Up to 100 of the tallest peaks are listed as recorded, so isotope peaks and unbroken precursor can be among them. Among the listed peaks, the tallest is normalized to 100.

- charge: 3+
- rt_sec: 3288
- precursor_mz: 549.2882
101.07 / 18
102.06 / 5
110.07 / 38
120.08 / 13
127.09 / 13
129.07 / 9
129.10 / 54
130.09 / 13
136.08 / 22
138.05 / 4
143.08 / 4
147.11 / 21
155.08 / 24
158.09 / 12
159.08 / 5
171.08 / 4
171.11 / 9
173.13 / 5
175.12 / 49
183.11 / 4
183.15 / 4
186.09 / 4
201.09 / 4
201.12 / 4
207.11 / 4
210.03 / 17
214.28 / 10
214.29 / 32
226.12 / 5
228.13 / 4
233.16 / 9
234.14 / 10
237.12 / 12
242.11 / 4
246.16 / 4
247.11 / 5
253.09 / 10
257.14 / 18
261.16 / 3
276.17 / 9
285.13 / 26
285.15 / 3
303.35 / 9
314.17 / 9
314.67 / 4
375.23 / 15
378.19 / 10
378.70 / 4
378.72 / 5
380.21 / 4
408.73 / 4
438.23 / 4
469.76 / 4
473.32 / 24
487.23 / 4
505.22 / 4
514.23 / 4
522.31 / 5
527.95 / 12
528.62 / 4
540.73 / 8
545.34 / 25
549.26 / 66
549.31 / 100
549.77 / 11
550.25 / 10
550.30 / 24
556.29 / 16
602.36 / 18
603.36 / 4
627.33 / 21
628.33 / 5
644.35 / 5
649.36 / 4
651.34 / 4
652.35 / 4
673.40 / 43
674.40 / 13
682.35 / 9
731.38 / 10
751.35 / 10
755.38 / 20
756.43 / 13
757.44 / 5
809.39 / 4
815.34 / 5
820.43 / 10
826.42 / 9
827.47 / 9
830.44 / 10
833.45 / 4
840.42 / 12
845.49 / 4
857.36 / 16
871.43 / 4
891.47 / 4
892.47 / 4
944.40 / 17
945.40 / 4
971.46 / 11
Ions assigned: 101.07 = Imm-Q; 102.06 = Imm-E; 110.07 = Imm-H; 120.08 = Imm-F; 158.09 = y1-NH3; 175.12 = y1; 257.14 = a2; 285.13 = b2; 314.17 = b6^2; 314.67 = b6^2 13C; 378.19 = b7^2; 378.70 = b7^2 13C; 380.21 = b3-H2O; 473.32 = y4; 487.23 = b9^2; 527.95 = precursor-CH4SO^3; 556.29 = b5; 602.36 = y5; 603.36 = y5 13C; 627.33 = b6; 628.33 = b6 13C; 673.40 = y6; 674.40 = y6 13C; 755.38 = b7; 756.43 = y7-CH4SO; 757.44 = y7-CH4SO 13C; 809.39 = b8-NH3; 820.43 = y7; 826.42 = b8; 827.47 = y8-CH4SO; 891.47 = y8; 892.47 = y8 13C
Proposed sequence: HFITGAQAM[Oxidation]AEAVKR - 99%
Modified residues: oxidation on M9
Monoisotopic mass: 1644.8406 Da
Precursor mass error: +1.3 ppm
Share of listed intensity explained: 36%
Backbone bonds with an ion: 9 of 14
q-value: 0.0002
Observed mass: 1644.843 Da

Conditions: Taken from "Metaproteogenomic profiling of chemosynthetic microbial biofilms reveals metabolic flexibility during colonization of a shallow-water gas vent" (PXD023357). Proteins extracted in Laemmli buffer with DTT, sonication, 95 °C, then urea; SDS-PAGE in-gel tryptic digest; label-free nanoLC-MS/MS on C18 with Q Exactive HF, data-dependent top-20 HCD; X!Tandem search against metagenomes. The proteins underwent trypsin digestion.